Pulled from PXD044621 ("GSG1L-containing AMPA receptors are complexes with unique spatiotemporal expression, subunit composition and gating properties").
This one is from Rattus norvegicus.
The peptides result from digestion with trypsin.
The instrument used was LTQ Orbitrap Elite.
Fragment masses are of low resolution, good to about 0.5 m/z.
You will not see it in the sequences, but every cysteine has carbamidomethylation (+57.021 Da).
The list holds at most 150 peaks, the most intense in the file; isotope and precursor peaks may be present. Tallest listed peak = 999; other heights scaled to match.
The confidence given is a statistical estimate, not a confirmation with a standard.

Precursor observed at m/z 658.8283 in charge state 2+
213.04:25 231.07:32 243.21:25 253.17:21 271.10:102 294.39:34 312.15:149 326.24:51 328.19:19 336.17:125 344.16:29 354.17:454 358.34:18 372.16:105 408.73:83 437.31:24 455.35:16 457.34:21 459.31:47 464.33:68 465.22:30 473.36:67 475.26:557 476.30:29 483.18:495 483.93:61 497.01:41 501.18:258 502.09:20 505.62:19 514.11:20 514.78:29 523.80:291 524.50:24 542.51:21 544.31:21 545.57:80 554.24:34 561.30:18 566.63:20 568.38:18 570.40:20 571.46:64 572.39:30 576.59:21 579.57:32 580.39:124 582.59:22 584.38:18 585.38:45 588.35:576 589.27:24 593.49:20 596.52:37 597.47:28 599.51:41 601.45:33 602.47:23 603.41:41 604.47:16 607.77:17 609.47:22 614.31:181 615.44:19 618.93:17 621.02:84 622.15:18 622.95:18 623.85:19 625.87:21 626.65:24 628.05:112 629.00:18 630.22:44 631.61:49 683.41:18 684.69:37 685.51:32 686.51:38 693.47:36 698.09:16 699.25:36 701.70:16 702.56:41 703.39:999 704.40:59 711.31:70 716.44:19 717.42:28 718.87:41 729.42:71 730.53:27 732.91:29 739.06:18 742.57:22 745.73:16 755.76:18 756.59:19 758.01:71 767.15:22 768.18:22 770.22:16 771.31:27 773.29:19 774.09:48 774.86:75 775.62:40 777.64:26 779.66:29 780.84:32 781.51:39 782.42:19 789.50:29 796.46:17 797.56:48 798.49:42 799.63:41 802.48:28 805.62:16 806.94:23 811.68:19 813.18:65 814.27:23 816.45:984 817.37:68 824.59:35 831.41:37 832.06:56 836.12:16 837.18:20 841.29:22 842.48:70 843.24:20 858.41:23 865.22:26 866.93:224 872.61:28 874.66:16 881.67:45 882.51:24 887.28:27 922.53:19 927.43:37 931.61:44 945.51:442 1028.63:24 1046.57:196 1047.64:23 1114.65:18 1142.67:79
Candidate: (fo)-ELTELDIYHR [90%]
PTMs: formylation on the N-terminus | Chemical formula: C58H89N15O20 | Error: +0.9 ppm | Matched intensity: 62% | Backbone bonds with an ion: 8 of 9 | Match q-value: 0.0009 | Precursor neutral mass: 1315.642 Da
Annotation:
243.21	a2
253.17	b2-H2O
271.10	b2
312.15	y2
344.16	a3
354.17	b3-H2O
372.16	b3
408.73	y6(2+)
475.26	y3
476.30	y3 isotope
483.18	b4-H2O
501.18	b4
502.09	b4 isotope
523.80	y8(2+)
580.39	y9(2+)
588.35	y4
589.27	y4 isotope
614.31	b5
615.44	b5 isotope
703.39	y5
704.40	y5 isotope
711.31	b6-H2O
729.42	b6
730.53	b6 isotope
816.45	y6
817.37	y6 isotope
842.48	b7
945.51	y7
1046.57	y8
1047.64	y8 isotope